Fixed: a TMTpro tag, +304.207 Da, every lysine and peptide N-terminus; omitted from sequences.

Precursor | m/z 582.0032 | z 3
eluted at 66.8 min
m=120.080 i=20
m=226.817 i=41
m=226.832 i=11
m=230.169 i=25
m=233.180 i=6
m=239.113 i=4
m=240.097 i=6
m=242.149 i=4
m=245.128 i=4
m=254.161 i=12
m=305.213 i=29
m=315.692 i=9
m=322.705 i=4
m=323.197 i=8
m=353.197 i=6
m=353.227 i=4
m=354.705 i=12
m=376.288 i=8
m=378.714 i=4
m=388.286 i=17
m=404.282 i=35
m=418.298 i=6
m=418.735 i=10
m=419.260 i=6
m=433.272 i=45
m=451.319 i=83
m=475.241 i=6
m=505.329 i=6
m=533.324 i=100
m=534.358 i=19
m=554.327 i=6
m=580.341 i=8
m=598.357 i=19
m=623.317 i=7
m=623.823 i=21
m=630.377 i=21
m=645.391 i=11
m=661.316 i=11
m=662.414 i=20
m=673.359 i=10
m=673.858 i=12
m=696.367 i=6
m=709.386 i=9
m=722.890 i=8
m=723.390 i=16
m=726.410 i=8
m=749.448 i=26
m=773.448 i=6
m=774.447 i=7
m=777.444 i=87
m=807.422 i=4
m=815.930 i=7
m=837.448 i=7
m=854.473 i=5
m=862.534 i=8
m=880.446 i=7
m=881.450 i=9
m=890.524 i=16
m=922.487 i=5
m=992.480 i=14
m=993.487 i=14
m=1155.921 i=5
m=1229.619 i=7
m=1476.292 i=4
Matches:
  VEPFLQQM(+15.99)K (0.99)
PTMs: oxidation on M8 | Calculated monoisotopic mass: 1742.9886 Da | Bonds covered: 8 of 8 | Source protein: 2-dehydro-3-deoxyphosphooctonate aldolase (kdsA, P61653) | Residues: 264-272 | Organism: Bdellovibrio bacteriovorus | Residues the ladder does not order: none
Peak labels: b2 (533.324) | b4 (777.444) | y1 (451.319) | b1 (404.282) | cleaved tag (305.213) | a4 (749.448) | b3 (630.377) | imm F (120.080) | y3-CH4SO (662.414) | y2 (598.357) | y2-CH4SO (534.358) | b5 (890.524) | y3-NH3 (709.386) | y3 (726.410) | a1 (376.288) | a5 (862.534) | y4-NH3 (837.448) | a2 (505.329) | y4 (854.473) | int. LQ (242.149) | int. PF (245.128)
Probable second peptide in the scan: QFDGQVVPRPPHWGGWR (4+, m/z 581.56): y4 (475.241) | b2 (580.341) | y5 (661.316) | b5 (880.446) | y8 (992.480)

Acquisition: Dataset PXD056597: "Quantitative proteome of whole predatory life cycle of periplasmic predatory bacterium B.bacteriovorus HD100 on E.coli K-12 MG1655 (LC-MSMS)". Biological source: Bdellovibrio bacteriovorus HD100. The sample: strain: HD100 and K-12 MG1655; material: cell pellet; genotype: wild type; medium: Ca/HEPES buffer. Protease used: trypsin. The spectra were recorded on Orbitrap Fusion Lumos.